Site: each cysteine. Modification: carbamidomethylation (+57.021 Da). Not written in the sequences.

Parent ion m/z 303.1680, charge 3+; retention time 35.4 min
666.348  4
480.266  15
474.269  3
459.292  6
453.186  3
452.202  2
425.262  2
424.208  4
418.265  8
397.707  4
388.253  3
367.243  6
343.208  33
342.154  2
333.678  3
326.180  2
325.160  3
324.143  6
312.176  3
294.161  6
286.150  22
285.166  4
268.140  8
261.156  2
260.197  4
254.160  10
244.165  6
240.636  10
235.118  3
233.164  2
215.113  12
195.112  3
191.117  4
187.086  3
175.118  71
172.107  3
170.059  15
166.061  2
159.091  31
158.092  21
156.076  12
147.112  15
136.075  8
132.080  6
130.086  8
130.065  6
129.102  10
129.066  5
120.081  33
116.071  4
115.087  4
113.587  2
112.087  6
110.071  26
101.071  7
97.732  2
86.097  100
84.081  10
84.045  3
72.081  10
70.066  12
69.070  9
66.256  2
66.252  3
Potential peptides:
1. IGAWHPAR [0.98]
Mods: none; Molecular formula: C42H62N14O9; Monoisotopic mass: 906.4824 Da; Matched intensity: 56%; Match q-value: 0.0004; Neutral mass: 906.482 Da; Specificity: one end was not made by the enzyme; Order taken from the database: G2-A3, P6-A7
Assignments: 70.066 = imm P, 86.097 = imm L/I, 101.071 = internal-GA-CO, 110.071 = imm H, 112.087 = imm R-NH3, 129.066 = internal-GA, 158.092 = y1-NH3, 159.091 = imm W, 172.107 = y3++, 175.118 = y1, 235.118 = internal-HP, 240.636 = y4++, 324.143 = internal-WH, 325.160 = y5-NH3++, 326.180 = y3-NH3, 333.678 = y5++, 343.208 = y3, 397.707 = y7++, 452.202 = internal-GAWH, 480.266 = y4, 666.348 = y5

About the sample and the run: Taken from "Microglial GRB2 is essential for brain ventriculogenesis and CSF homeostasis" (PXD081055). The biological material was derived from Mus musculus. Experimental condition: material: whole brain; genotype: wild type (Grb2 fl/fl control). The proteins had been digested by trypsin. Instrument and fragmentation method: Q Exactive Plus, HCD.